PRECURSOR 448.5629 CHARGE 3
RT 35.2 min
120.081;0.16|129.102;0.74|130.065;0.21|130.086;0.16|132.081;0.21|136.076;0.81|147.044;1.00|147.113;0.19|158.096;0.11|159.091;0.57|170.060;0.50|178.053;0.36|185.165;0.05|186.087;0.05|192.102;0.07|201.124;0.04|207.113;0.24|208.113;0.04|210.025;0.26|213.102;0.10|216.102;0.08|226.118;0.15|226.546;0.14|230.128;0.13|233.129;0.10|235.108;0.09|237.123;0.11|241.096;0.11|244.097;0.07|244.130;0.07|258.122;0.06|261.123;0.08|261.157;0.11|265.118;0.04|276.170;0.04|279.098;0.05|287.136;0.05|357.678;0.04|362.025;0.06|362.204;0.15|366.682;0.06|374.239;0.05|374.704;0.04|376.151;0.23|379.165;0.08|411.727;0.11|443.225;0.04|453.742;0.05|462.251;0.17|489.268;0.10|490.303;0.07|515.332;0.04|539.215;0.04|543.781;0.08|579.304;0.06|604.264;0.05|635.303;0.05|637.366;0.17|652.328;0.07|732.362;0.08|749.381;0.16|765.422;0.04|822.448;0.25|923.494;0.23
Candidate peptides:
1) WAYTGQFKGGTK	high
Mods: none
Elemental formula: C63H90N16O17
Calculated mass: 1342.6670 Da
Mass error: -0.1 ppm
Explained intensity: 43%
Backbone bonds with an ion: 9 of 11
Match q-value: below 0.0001
From protein: ABC-type transport system, periplasmic component/surface lipoprotein (Ferpe_0004, H9U9H4)
Protein positions: 290-301
Precursor neutral mass: 1342.667 Da
Ion assignments:
mz,ion
120.08,F immonium
129.10,y1-H2O
130.09,y1-NH3
136.08,Y immonium
147.11,y1
159.09,W immonium
230.13,a2
258.12,b2
287.14,internal-TGQ
362.20,y4
374.70,y7-NH3 2+
411.73,y8 2+
453.74,y9-NH3 2+
462.25,y9 2+
490.30,y5
543.78,y10 2+
579.30,y11 2+
637.37,y6
765.42,y7
822.45,y8
923.49,y9

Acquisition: Source organism: Fervidobacterium pennivorans DSM 9078. The sample: strain: DSM 9078; genome: CP003260. Protein cleavage by trypsin. The data come from Orbitrap Exploris 480.